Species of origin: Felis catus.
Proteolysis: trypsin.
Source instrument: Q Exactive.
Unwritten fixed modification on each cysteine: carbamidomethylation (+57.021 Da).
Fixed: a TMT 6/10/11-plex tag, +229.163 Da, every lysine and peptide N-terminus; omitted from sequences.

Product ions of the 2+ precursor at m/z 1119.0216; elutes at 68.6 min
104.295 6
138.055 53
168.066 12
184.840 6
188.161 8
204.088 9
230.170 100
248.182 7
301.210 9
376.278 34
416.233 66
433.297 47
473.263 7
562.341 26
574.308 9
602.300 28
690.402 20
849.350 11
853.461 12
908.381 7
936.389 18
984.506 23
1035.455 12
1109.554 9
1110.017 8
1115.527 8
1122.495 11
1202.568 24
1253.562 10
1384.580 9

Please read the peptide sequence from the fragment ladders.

Precursor m/z 1119.0216 at 2+ works out to 2236.029 Da neutral mass.

The y ions, taken from the C-terminus, build up from water plus a proton (19.018):
y1 376.278: +357.260 = K(+229.16)
y2 433.297: +57.019 = G
y3 562.341: +129.044 = E
y4 690.402: +128.061 = Q
y5 853.461: +163.059 = Y
y6 984.506: +131.045 = M
y7 1115.527: +131.021 = M
y8 1202.568: +87.041 = S
Whole peptide (MH+) minus the last y ion: 1034.47 = a gap, left open

b series read N-terminus first; origin at a proton (1.007):
b1 301.210: +300.203 = A with the terminal +229.16
b2 416.233: +115.023 = D
b3 473.263: +57.030 = G
b4 602.300: +129.037 = E
b6 849.350: +247.050 = tentatively C(+57.02) + S, order unknown
b7 936.389: +87.039 = S
b8 1035.455: +99.066 = V
b9 1122.495: +87.040 = S
b11 1384.580: +262.085 = tentatively D + F, or M + M, order unknown

These steps get as far as ADGE{247.050}SVSMMYQEGK, leaving the gaps open.

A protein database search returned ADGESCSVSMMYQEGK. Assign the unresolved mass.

247.050 = SC[+57.0215] (calculated 247.063)
Total: 2236.022 Da calculated, 2236.029 Da from the precursor.

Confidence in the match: 0.99
Matched peaks:
whole tag 230.170
b1 301.210
y1 376.278
b2 416.233
y2 433.297
b3 473.263
y3 562.341
a4 574.308
b4 602.300
y4 690.402
b6 849.350
y5 853.461
b7 936.389
y6 984.506
b8 1035.455
parent-H2O^2 1110.017
y7 1115.527
b9 1122.495
y8 1202.568
b11 1384.580